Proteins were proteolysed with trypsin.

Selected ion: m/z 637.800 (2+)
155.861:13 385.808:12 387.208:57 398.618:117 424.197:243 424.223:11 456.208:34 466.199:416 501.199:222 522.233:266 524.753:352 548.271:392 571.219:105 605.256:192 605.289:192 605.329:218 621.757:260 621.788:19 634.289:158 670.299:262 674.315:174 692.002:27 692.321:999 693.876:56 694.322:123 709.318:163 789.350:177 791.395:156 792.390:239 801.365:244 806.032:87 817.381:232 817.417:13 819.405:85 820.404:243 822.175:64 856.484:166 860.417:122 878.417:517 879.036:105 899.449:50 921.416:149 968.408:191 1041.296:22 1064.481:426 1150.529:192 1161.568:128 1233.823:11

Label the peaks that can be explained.
548.271: y(5) | 605.289: y(6) +G | 692.321: y(7) +S | 791.395: y(8) +V | 878.417: y(9) +S | 1064.481: y(11) +AD | 670.299: b(7) | 674.315: y(7)-H2O | 860.417: y(9)-H2O | 466.199: b(5)-H2O | 709.318: b(8)-H2O

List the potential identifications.
[Gln->pyro-Glu]-QVADSVSGSGQEK (0.99)